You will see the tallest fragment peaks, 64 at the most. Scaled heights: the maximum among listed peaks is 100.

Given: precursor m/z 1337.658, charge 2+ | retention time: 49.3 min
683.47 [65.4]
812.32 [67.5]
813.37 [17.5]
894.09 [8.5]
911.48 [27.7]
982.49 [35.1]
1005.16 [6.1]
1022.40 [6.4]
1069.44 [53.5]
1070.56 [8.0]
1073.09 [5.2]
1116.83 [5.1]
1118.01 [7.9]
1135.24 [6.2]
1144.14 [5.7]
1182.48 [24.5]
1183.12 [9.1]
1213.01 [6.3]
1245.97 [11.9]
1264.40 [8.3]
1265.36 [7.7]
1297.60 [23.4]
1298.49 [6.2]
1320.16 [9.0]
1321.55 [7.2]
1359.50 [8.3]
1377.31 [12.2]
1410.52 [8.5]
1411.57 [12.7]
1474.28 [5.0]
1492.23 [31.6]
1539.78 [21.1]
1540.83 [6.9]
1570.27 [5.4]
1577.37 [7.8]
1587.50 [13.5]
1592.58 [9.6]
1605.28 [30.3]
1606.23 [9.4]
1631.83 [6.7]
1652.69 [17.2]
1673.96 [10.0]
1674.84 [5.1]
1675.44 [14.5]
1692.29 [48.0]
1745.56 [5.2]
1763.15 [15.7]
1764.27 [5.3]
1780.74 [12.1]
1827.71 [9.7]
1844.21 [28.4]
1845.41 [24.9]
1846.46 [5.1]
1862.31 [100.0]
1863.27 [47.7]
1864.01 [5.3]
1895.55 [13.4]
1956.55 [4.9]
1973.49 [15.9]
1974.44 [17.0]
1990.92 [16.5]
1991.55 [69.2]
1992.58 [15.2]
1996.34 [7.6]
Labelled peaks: 683.47 = y7, 812.32 = y8 +E, 911.48 = y9 +V, 982.49 = y10 +A, 1069.44 = y11 +S, 1182.48 = y12 +L, 1297.60 = y13 +D, 1410.52 = y14 +L, 1539.78 = y15 +E, 1652.69 = y16 +L, 1780.74 = y17 +Q, 894.09 = b8, 1022.40 = b9 +Q, 1135.24 = b10 +L, 1264.40 = b11 +E, 1377.31 = b12 +L, 1991.55 = b18, 1005.16 = b9-NH3, 1359.50 = b12-H2O, 1587.50 = b14-H2O, 1745.56 = b16-H2O, 813.37 = y8 M+1, 1070.56 = y11 M+1, 1265.36 = b11 M+1, 1298.49 = y13 M+1, 1540.83 = y15 M+1, 1992.58 = b18 M+1
Likeliest peptide: NGDLDYTDQLELDLSAVEPAVSGPR
Est. probability: 0.90
PTMs: none | Calculated monoisotopic mass: 2673.2770 Da | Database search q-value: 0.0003 | Source protein: Aconitate hydratase (Amuc_0904, B2UQK1) | Observed mass: 2673.301 Da

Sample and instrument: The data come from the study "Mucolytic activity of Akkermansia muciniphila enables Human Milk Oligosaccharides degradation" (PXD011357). Sample source (organism): Akkermansia muciniphila ATCC BAA-835. Cell pellets lysed in SDS/DTT buffer by sonication; 40 µg protein run on a Bis-Tris gel, each lane cut into 3 slices, in-gel trypsin digestion; nLC-MS/MS on LTQ-Orbitrap XL, MaxQuant label-free quantification. Recorded for this sample: strain: Muc T (ATCC BAA-835); material: cells; genotype: wild type; medium: basal medium with 0.5% purified mucin; time: 15 h. Digestion: trypsin. Fragmented using CID. Low-resolution MS/MS; allow 0.5 m/z on fragment masses.